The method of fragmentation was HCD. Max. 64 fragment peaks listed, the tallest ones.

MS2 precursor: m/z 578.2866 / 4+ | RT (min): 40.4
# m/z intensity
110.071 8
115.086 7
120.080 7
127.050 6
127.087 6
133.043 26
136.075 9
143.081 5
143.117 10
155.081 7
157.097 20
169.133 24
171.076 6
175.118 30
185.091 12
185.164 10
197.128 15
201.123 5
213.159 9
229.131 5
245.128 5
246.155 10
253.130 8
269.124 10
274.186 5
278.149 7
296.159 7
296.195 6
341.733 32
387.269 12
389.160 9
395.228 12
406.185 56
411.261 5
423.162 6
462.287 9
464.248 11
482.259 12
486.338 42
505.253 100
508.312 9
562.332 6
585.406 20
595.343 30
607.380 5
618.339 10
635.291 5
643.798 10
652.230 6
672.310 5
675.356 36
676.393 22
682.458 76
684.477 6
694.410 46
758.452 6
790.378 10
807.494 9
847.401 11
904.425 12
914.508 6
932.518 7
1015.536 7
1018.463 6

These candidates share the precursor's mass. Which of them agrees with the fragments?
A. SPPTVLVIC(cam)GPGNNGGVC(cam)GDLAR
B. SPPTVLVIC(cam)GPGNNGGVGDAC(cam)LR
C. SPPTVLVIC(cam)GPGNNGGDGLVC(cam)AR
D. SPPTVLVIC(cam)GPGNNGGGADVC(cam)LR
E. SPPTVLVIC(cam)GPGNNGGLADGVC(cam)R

It is C, SPPTVLVIC(cam)GPGNNGGDGLVC(cam)AR. Matching the b and y ions to the spectrum gives 13 for A, 12 for B, 18 for C, 12 for D and 12 for E.

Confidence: firm, 99%
Identified fragments: 175.12 is y1; 246.16 is y2; 406.19 is y3; 505.25 is y4; 253.13 is y4(2+); 618.34 is y5; 675.36 is y6; 790.38 is y7; 847.40 is y8; 904.43 is y9; 1018.46 is y10; 643.80 is y13(2+); 672.31 is y14(2+); 185.09 is b2; 482.26 is b5; 595.34 is b6; 694.41 is b7; 807.49 is b8; 229.13 is y2-NH3; 389.16 is y3-NH3; 464.25 is b5-H2O; 676.39 is b7-H2O; 157.10 is a2; 127.09 is internal GP-CO; 155.08 is internal GP; 185.16 is internal VL-CO; 201.12 is internal TV; 213.16 is internal VL; 269.12 is internal PGN; 278.15 is internal PPT-H2O; 296.16 is internal PPT; 395.23 is internal PPTV; 411.26 is internal PTVL; 508.31 is internal PPTVL; 607.38 is internal PPTVLV; 133.04 is immonium C(cam)